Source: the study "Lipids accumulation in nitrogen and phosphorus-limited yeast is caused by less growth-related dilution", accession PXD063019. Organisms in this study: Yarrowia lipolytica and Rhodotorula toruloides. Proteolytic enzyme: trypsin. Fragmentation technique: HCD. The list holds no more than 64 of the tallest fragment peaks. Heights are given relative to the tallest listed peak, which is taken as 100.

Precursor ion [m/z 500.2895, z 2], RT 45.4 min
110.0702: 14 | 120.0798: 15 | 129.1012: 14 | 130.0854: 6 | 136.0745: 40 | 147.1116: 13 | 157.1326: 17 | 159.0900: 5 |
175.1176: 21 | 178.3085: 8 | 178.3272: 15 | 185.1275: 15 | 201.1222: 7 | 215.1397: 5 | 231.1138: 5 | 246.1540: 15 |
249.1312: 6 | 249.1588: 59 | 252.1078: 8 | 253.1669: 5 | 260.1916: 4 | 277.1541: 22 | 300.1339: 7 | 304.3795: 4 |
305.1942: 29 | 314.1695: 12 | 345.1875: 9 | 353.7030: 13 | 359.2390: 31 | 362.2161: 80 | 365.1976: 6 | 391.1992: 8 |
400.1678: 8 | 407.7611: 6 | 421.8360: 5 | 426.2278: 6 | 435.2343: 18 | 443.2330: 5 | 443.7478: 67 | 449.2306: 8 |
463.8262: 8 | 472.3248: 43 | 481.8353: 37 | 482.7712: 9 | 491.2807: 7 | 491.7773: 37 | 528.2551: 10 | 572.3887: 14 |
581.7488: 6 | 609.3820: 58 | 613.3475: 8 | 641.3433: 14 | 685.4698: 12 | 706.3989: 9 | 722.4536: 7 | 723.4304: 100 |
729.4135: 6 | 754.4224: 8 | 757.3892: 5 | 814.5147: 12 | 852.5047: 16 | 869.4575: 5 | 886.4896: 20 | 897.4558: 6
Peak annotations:
175.12 y1
246.15 y2
359.24 y3
472.32 y4
609.38 y5
305.19 y5++
723.43 y6
362.22 y6++
886.49 y7
443.75 y7++
277.15 b2
391.20 b3
528.26 b4
641.34 b5
754.42 b6
706.40 y6-NH3
353.70 y6-NH3++
869.46 y7-NH3
435.23 y7-NH3++
249.16 a2
613.35 a5
491.28 precursor-H2O++
491.78 precursor-NH3++
157.13 LA-CO internal
185.13 LA internal
252.11 NH internal
110.07 Imm-H
136.07 Imm-Y
ID: LYNHLLAR
Certainty: confident
Elemental formula: C46H74N14O11 | Calculated mass: 998.5661 Da | Mass error: -1.7 ppm | Explained intensity: 71% | Termini: one end was not made by the enzyme | Stretches of unproven order: none